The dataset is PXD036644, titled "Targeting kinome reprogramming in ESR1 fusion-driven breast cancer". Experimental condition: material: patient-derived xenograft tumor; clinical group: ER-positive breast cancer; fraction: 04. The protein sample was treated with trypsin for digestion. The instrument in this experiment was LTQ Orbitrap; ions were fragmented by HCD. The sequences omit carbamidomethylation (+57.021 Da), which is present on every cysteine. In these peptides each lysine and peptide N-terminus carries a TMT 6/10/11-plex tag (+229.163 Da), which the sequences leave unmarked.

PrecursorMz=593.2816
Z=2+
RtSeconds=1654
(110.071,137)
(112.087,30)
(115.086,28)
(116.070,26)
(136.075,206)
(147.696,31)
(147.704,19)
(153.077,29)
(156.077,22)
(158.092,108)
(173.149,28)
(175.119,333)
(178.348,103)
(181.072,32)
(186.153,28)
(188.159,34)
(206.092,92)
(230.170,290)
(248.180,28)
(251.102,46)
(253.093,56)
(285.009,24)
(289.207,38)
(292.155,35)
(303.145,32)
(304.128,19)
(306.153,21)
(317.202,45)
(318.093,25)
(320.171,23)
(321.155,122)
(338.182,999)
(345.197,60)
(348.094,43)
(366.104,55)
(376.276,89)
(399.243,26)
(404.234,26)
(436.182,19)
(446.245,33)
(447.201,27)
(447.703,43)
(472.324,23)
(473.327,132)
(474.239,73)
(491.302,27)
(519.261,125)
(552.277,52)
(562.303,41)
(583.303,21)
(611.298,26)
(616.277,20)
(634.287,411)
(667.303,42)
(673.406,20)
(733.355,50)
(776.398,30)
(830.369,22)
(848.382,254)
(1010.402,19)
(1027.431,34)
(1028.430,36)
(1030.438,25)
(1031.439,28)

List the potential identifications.
1) SSDDVDYR (firm)

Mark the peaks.
imm(R-NH3) at 112.087, imm(Y) at 136.075, y1-NH3+ at 158.092, y1+ at 175.119, tag ion at 230.170, a1+ at 289.207, b1+ at 317.202, internal-SDD at 318.093, y2-H2O+ at 320.171, y2-NH3+ at 321.155, y2+ at 338.182, b2+ at 404.234, y3-NH3+ at 436.182, b3+ at 519.261, y4+ at 552.277, b4-H2O+ at 616.277, b4+ at 634.287, y5+ at 667.303, b5+ at 733.355, b6-H2O+ at 830.369, b6+ at 848.382

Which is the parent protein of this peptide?
DmX-like protein 2 (DMXL2, Q8TDJ6, Homo sapiens), residues 2711 to 2718.

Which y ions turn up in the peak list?
y1, y2, y4 and y5.

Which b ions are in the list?
b1, b2, b3, b4, b5 and b6.